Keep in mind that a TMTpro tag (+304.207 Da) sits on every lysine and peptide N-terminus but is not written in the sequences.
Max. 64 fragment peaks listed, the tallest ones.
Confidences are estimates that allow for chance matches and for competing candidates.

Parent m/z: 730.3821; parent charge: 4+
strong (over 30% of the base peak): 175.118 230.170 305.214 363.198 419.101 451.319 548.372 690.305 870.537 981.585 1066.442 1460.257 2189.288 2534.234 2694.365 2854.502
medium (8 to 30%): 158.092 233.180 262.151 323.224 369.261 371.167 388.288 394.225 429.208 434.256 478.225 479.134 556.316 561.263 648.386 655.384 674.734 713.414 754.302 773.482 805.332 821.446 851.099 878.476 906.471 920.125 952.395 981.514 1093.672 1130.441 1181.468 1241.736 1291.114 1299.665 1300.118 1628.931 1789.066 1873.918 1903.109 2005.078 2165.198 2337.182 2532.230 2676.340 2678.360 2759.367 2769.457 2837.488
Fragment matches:
158.092 → y1-NH3
175.118 → y1
262.151 → y2
305.214 → whole tag
363.198 → y3
369.261 → b1 2+
478.225 → y4
561.263 → y5-CH4SO
690.305 → y6-CH4SO
754.302 → y6
805.332 → y7-CH4SO
952.395 → y8-CH4SO
981.585 → b3
1066.442 → y9-CH4SO
1130.441 → y9
1181.468 → y10-CH4SO
1241.736 → b5
1789.066 → b7
1873.918 → y13-CH4SO
1903.109 → b8
2165.198 → b10
Proposed sequence: KEDIFKDNFDEM[+15.9949]DTSR
Confidence: 0.99
Theoretical neutral mass: 2917.4949 Da
Precursor mass error: +1.5 ppm
Share of listed intensity explained: 36%
Organism: Mus musculus
Neutral mass: 2917.499 Da

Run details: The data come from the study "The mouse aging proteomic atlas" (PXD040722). Organism(s): Mus musculus. Sample details: strain: C57BL/6J; genotype: wild type; mixed in run: ages 6, 15, 24 and 30 months. The protease used was trypsin. Measured on Orbitrap Fusion Lumos.